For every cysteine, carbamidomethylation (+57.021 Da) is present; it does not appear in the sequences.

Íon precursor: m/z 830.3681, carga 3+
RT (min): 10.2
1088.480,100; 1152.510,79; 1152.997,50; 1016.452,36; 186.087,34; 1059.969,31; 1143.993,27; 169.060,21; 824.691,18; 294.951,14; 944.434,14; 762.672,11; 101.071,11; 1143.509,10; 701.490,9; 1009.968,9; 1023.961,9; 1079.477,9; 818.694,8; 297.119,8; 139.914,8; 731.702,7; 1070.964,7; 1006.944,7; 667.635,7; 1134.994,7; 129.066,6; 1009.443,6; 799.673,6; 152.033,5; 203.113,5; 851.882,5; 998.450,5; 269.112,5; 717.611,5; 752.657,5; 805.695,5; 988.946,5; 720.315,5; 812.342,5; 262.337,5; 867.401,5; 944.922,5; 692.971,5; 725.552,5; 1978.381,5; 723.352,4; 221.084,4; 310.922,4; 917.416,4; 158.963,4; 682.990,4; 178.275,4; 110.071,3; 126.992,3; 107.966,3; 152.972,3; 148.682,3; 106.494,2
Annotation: y2 269.112, y17(2+) 851.882, y19(2+) 944.434, y21(2+) 1016.452, y22(2+) 1059.969, y23(2+) 1088.480, y24(2+) 1152.510, b2 186.087, b22(2+) 1023.961, y23-H2O(2+) 1079.477, y24-H2O(2+) 1143.509, y24-NH3(2+) 1143.993, b2-NH3 169.060, b3-NH3 297.119, precursor-NH3(3+) 824.691, imm. Q 101.071, imm. H 110.071
Proposed sequence: GQQGSGSGQSPSRGRHGSGSGHSSSY
Conf.: 90%
Alternatives: n/a
Mods: none
Calculated mass: 2488.0824 Da
Cleavages seen: 8 of 25
Precursor neutral mass: 2488.082 Da

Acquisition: Derived from Mus musculus. The sample: strain: HEK293T; extract: chymotrypsin digest. The protease here was chymotrypsin. Instrument = Orbitrap Fusion Lumos.